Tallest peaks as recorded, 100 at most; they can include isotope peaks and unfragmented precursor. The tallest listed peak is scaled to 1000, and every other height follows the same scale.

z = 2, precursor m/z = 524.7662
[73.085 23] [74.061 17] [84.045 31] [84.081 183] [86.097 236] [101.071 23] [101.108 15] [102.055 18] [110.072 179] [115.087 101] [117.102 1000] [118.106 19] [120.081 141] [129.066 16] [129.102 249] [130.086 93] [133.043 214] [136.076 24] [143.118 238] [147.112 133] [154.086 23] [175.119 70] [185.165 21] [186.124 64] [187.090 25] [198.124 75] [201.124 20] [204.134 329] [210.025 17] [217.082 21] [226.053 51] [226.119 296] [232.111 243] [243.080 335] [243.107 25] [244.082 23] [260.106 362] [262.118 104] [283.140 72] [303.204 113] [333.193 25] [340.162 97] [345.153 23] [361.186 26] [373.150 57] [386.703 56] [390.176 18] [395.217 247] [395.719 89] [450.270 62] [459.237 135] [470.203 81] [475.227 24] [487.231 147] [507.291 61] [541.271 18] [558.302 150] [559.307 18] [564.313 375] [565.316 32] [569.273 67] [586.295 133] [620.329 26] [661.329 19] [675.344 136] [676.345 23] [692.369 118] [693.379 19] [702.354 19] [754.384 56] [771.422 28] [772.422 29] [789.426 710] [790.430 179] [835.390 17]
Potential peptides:
1. VC(+57.02)PQGGFVGK (secure, 99%)
Modified residues: carbamidomethylation on C2
Mass error: +0.7 ppm
Matched intensity: 58%
From protein: Metalloendopeptidase (DPMN_149958, A0A9D4FCS7)
Residues: 1056-1065
Organism: Dreissena polymorpha
Peak assignments:
147.112 → y1
204.134 → y2
303.204 → y3
450.270 → y4
507.291 → y5
564.313 → y6
692.369 → y7
789.426 → y8
395.217 → y8++
475.227 → y9++
260.106 → b2
129.102 → y1-H2O
130.086 → y1-NH3
186.124 → y2-H2O
675.344 → y7-NH3
386.703 → y8-NH3++
232.111 → a2
243.107 → int. QGG
262.118 → int. GGF
283.140 → int. PQG
340.162 → int. PQGG
361.186 → int. GGFV
390.176 → int. QGGF
487.231 → int. PQGGF
586.295 → int. PQGGFV
84.045 → Q-NH3 immonium
84.081 → K-NH3 immonium
101.071 → Q immonium
101.108 → K immonium
120.081 → F immonium
133.043 → C(cam) immonium
395.719 → y8++ isotope
565.316 → y6 isotope
676.345 → y7-NH3 isotope
693.379 → y7 isotope
790.430 → y8 isotope

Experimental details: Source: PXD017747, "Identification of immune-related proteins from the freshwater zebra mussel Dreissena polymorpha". Sample: Dreissena polymorpha. Digestion protease: trypsin. These spectra were measured on Q Exactive HF.